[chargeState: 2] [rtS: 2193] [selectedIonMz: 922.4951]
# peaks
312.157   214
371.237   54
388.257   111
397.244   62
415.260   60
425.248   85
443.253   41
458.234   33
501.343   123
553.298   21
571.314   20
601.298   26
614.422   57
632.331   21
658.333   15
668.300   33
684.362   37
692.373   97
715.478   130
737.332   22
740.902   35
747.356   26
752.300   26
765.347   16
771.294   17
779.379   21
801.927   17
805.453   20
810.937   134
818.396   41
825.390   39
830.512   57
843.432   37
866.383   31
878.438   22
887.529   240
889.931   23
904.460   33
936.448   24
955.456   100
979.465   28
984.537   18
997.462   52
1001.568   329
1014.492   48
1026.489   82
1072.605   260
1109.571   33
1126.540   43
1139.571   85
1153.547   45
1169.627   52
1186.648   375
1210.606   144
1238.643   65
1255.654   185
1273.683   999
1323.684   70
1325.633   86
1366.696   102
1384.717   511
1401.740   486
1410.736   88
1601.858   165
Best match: LESIQSNANGDTLLQLK (high, 99%)
Modifications: none; Molecular formula: C78H134N22O29; Calculated mass: 1842.9687 Da; Intensity explained: 72%; Measured neutral mass: 1842.976 Da; Order not shown by the fragments: L1-E2, S3-I4, Q15-K17
Marked peaks: b3-H2O at 312.16 | y3-NH3 at 371.24 | y3 at 388.26 | a4 at 415.26 | b4-H2O at 425.25 | b4 at 443.25 | y4 at 501.34 | b5-H2O at 553.30 | b5 at 571.31 | y5 at 614.42 | y13-H2O^2+ at 692.37 | y6 at 715.48 | y7 at 830.51 | b8 at 843.43 | y8 at 887.53 | y9-NH3 at 984.54 | b10-NH3 at 997.46 | y9 at 1001.57 | b10 at 1014.49 | y10 at 1072.61 | y11-NH3 at 1169.63 | y11 at 1186.65 | y12 at 1273.68 | b13-H2O at 1325.63 | y13-NH3 at 1384.72 | y13 at 1401.74 | y15 at 1601.86

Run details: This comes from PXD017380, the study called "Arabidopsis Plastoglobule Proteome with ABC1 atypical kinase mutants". Organism of origin: Arabidopsis thaliana. Sample conditions: strain: Col-0; time: 2.5 weeks growth; medium: soil, 16 hour photoperiod. The digesting enzyme was trypsin. Mass spectrometer: Q Exactive.